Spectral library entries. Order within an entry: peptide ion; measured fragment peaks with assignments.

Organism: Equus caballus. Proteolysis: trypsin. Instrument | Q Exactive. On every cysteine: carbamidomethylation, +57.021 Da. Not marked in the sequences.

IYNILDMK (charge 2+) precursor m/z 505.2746
104.054 <6> (M immonium)
107.050 <2>
110.072 <3>
114.092 <4>
119.050 <3>
120.081 <10>
129.103 <32> (y(1)-H2O)
130.087 <7> (y(1)-NH3)
136.076 <100> (Y immonium)
141.103 <2>
147.113 <19> (y(1))
155.118 <2>
159.077 <5>
163.112 <3>
167.056 <2>
170.097 <2>
171.077 <2>
171.113 <2>
175.120 <2>
177.087 <17>
183.113 <3>
186.113 <2>
189.088 <3>
200.140 <26> (int. NI-CO)
201.124 <2> (int. LD-CO)
203.140 <7>
204.135 <7>
217.082 <12>
219.080 <2>
228.135 <16> (int. NI)
229.119 <4> (int. LD)
231.150 <2>
233.092 <2>
233.166 <3>
249.160 <36> (a(2))
260.143 <3> (y(2)-H2O)
261.088 <2>
274.104 <3>
276.172 <5>
277.155 <7> (b(2))
278.114 <23> (int. YN)
278.154 <32> (y(2))
300.192 <2>
318.131 <3>
341.219 <4> (int. NIL)
342.203 <5> (int. ILD)
346.177 <2>
351.204 <2>
352.187 <2>
357.141 <2>
375.152 <7>
375.172 <3> (y(3)-H2O)
391.199 <12> (b(3))
393.181 <15> (y(3))
418.996 <4>
439.220 <2>
448.278 <2>
456.246 <6> (int. NILD)
459.261 <3>
488.255 <3> (y(4)-H2O)
619.351 <5> (y(5))
716.367 <4> (y(6)-NH3)
733.393 <13> (y(6))
896.457 <10> (y(7))
How sure: very strong

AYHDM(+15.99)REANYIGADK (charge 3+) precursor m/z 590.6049
110.072 <67> (H immonium)
119.050 <3>
129.103 <46> (y(1)-H2O)
130.087 <42> (y(1)-NH3)
136.076 <100> (Y immonium)
147.113 <54> (y(1))
171.114 <3> (int. IG)
178.054 <7>
181.109 <3>
207.113 <41> (a(2))
209.092 <4>
210.026 <5>
218.150 <6>
225.099 <3> (int. HD-CO)
226.119 <12>
235.108 <4> (b(2))
244.130 <6> (y(2)-H2O)
253.094 <20> (int. HD)
262.141 <24> (y(2))
301.130 <6> (int. YH)
333.177 <7> (y(3))
339.084 <7>
354.158 <10> (b(3)-H2O)
372.168 <8> (b(3))
390.199 <25> (y(4))
403.683 <4>
435.681 <6>
471.216 <5>
485.212 <8>
487.194 <6> (b(4))
491.237 <25>
503.215 <6>
503.283 <8> (y(5))
506.900 <5>
512.571 <11> (y(13)+++)
517.213 <10>
520.733 <5>
552.731 <11> (b(9)++)
602.765 <5>
610.308 <12> (y(11)-CH4SO++)
620.767 <4>
624.323 <6>
642.307 <7> (y(11)++)
663.298 <5>
667.822 <17> (y(12)-CH4SO++)
699.821 <6> (y(12)++)
736.352 <14> (y(13)-CH4SO++)
768.348 <6> (y(13)++)
934.400 <4>
969.417 <4>
1033.428 <4>
How sure: very strong